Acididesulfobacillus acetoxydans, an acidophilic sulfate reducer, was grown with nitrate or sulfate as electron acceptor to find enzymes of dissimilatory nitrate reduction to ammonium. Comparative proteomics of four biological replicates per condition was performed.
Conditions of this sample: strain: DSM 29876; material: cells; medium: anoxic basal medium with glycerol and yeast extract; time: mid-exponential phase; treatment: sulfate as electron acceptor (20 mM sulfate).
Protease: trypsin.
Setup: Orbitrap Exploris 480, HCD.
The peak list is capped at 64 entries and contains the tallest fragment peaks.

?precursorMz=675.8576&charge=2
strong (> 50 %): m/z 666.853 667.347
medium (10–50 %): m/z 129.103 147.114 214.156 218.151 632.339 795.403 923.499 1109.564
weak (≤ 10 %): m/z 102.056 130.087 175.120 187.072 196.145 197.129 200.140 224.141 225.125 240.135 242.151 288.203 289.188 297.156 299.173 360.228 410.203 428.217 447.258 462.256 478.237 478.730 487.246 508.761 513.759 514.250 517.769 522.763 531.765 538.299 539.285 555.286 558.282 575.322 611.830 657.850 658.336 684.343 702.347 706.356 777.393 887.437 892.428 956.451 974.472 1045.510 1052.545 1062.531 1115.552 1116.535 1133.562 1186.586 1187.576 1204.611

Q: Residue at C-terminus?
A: Lysine (K)

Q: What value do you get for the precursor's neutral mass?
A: Applying (m/z − 1.00728) × 2 yields 1349.701 Da.

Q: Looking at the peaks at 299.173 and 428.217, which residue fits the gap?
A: The distance between the peaks is 129.044, which fits the residue mass of glutamate (E), 129.043.

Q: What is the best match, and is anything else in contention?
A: QLGEKYGGASAAAK, very high, 99%

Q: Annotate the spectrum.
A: [(147.11, "y1 +K"), (218.15, "y2 +A"), (289.19, "y3 +A"), (360.23, "y4 +A"), (447.26, "y5 +S"), (575.32, "y7 +GA"), (632.34, "y8 +G"), (795.40, "y9 +Y"), (923.50, "y10 +K"), (462.26, "y10^2"), (1052.55, "y11 +E"), (1109.56, "y12 +G"), (555.29, "y12^2"), (611.83, "y13^2 +L"), (242.15, "b2 +QL"), (299.17, "b3 +G"), (428.22, "b4 +E"), (1062.53, "b11"), (531.77, "b11^2"), (1133.56, "b12 +A"), (1204.61, "b13 +A"), (129.10, "y1-H2O"), (130.09, "y1-NH3"), (200.14, "y2-H2O"), (777.39, "y9-H2O"), (517.77, "y11-H2O^2"), (224.14, "b2-H2O"), (225.13, "b2-NH3"), (410.20, "b4-H2O"), (538.30, "b5-H2O"), (539.29, "b5-NH3"), (702.35, "b6-NH3"), (887.44, "b9-NH3"), (974.47, "b10-NH3"), (487.25, "b10-H2O^2"), (1045.51, "b11-NH3"), (522.76, "b11-H2O^2"), (1115.55, "b12-H2O"), (1116.54, "b12-NH3"), (1186.59, "b13-H2O"), (1187.58, "b13-NH3"), (214.16, "a2"), (666.85, "precursor-H2O^2"), (667.35, "precursor-NH3^2"), (187.07, "internal GE"), (102.06, "immonium E")]

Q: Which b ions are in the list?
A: b2, b3, b4, b11, b12 and b13.

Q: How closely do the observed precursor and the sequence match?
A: Calculation gives m/z 675.8542, hence an error of +5.0 ppm.